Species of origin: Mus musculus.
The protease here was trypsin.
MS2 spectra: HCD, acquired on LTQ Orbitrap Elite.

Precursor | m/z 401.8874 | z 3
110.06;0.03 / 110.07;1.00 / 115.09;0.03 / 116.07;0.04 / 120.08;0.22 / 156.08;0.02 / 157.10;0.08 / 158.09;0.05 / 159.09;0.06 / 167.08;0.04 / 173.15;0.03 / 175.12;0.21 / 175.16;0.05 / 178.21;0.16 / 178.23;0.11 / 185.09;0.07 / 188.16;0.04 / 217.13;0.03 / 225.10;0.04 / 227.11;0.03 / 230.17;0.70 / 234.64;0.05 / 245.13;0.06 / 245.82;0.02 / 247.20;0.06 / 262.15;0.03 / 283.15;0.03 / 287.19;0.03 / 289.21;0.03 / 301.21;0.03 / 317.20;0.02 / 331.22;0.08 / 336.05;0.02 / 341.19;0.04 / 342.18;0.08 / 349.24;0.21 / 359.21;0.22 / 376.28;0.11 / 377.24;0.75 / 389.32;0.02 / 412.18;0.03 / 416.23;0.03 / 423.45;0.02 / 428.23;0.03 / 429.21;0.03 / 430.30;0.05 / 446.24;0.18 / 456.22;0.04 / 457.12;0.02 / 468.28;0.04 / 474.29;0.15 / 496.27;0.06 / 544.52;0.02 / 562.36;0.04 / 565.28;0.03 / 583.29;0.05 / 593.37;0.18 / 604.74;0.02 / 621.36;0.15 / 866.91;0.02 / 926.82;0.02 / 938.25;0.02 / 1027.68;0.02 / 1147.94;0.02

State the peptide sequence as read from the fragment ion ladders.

The precursor has m/z 401.8874 and charge 3+, which gives a neutral mass of 1202.640 Da.

From a start of water plus a proton (19.018), the y ions read from the C-terminal end:
y1 175.12: +156.10 = R
y2 262.15: +87.03 = S
y3 359.21: +97.06 = P
y4 446.24: +87.03 = S
y5 583.29: +137.05 = H
Going from the last y ion to the whole peptide (MH+): 620.36 = a gap that this step does not resolve

b ions: N-terminus first, starting mass one proton (1.007):
b1 377.24: +376.23 = F with the terminal +229.16
b2 474.29: +97.05 = P
b3 621.36: +147.07 = F

The match is [+229.1629]-FPFHSPSR (calculated mass 1202.640 Da).

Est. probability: 0.99
Labelled peaks: 110.07 Imm-H, 120.08 Imm-F, 157.10 SP-CO internal, 158.09 y1-NH3+, 167.08 SP-H2O internal, 175.12 y1+, 185.09 SP internal, 225.10 HS internal, 230.17 cleaved tag, 245.13 y2-NH3+, 262.15 y2+, 283.15 y5-H2O++, 341.19 y3-H2O+, 342.18 y3-NH3+, 349.24 a1+, 359.21 y3+, 377.24 b1+, 428.23 y4-H2O+, 429.21 y4-NH3+, 446.24 y4+, 474.29 b2+, 565.28 y5-H2O+, 583.29 y5+, 593.37 a3+, 621.36 b3+